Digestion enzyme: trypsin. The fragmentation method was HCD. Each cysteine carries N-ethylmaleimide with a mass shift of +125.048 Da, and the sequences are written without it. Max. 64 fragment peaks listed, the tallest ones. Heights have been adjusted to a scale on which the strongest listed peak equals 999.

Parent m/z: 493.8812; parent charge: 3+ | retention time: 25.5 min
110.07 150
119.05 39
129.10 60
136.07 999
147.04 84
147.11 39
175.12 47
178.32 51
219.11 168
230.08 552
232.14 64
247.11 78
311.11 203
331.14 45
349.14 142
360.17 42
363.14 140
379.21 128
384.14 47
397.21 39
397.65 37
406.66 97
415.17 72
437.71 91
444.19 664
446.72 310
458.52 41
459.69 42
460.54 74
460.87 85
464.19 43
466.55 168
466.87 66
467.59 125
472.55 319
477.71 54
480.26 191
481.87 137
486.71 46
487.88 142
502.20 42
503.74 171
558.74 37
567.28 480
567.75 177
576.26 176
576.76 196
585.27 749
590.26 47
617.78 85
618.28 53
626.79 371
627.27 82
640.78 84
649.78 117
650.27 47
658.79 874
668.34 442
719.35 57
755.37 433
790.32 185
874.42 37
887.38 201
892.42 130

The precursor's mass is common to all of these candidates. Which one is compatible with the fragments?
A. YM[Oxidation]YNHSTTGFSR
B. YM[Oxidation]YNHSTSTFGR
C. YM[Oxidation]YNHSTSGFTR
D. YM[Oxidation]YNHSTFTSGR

Pick B, YM[Oxidation]YNHSTSTFGR. The matched b and y ions number 12 for A, 15 for B, 13 for C and 13 for D.

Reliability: 99%
Marked peaks:
110.07 H immonium
136.07 Y immonium
175.12 y1
232.14 y2
247.11 b2-CH4SO
311.11 b2
363.14 b5++
379.21 y3
397.65 b6-H2O++
406.66 b6++
415.17 YNH internal
437.71 y8-H2O++
446.72 y8++
472.55 p-CH4SO+++
480.26 y4
487.88 p-H2O+++
502.20 YNHS internal
503.74 y9++
567.28 y5
576.26 y10-H2O++
576.76 y10-NH3++
585.27 y10++
626.79 y11-CH4SO++
649.78 y11-H2O++
650.27 y11-NH3++
658.79 y11++
668.34 y6
755.37 y7
874.42 y8-H2O
892.42 y8